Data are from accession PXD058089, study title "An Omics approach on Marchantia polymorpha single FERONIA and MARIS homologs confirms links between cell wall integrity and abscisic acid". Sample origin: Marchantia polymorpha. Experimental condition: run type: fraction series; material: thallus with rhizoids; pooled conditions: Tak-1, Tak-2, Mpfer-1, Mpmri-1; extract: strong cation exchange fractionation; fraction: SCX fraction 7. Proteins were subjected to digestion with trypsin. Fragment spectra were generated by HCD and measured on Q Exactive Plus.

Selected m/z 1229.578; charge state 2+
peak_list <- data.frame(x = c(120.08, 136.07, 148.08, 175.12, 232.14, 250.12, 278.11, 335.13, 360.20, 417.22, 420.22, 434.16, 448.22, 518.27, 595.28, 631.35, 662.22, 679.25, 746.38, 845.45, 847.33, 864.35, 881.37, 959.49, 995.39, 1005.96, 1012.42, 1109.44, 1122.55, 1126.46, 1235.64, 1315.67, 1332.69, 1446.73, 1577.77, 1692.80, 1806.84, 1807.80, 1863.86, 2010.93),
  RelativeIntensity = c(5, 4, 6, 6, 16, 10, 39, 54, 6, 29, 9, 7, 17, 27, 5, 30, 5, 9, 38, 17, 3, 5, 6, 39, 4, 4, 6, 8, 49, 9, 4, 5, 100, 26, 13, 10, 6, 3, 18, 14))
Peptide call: NYGIFGNDMNPIYNVDLTGQGR
Assignment confidence: 0.99
Formula: C107H160N30O35S
Calculated mass: 2457.1383 Da
Explained intensity: 96%
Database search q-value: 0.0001
Observed mass: 2457.141 Da
Residues whose order the peaks leave open: N1-Y2
Fragment ions: 175.12 [y1]; 232.14 [y2]; 360.20 [y3]; 417.22 [y4]; 518.27 [y5]; 631.35 [y6]; 746.38 [y7]; 845.45 [y8]; 959.49 [y9]; 1122.55 [y10]; 1235.64 [y11]; 1332.69 [y12]; 1446.73 [y13]; 1577.77 [y14]; 1692.80 [y15]; 1806.84 [y16]; 1863.86 [y17]; 2010.93 [y18]; 1005.96 [y18++]; 278.11 [b2]; 335.13 [b3]; 448.22 [b4]; 595.28 [b5]; 881.37 [b8]; 1012.42 [b9]; 1126.46 [b10]; 1315.67 [y12-NH3]; 864.35 [b8-NH3]; 995.39 [b9-NH3]; 1109.44 [b10-NH3]; 250.12 [a2]; 420.22 [a4]; 434.16 [internal-FGND]; 120.08 [F immonium]; 136.07 [Y immonium]